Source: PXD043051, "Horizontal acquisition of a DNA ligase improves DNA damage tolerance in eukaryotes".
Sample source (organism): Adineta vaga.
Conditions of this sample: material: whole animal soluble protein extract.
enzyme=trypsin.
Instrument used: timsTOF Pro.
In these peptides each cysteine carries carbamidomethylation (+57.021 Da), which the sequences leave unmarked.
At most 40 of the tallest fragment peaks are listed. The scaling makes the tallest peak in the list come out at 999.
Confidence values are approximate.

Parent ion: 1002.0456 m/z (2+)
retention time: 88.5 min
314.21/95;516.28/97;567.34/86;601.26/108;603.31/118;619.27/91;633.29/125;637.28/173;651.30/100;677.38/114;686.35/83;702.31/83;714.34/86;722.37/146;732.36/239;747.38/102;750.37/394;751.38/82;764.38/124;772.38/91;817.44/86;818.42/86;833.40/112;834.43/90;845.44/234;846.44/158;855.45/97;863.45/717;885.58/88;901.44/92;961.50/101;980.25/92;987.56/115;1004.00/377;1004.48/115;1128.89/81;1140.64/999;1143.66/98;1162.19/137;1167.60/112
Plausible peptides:
1. VGEYSTLIPGALESINALR	tentative, 60%
Peak assignments:
m/z 619.27: b6-18
m/z 637.28: b6
m/z 722.37: a7
m/z 732.36: b7-18
m/z 750.37: b7
m/z 845.44: b8-18
m/z 863.45: b8
m/z 1140.64: y11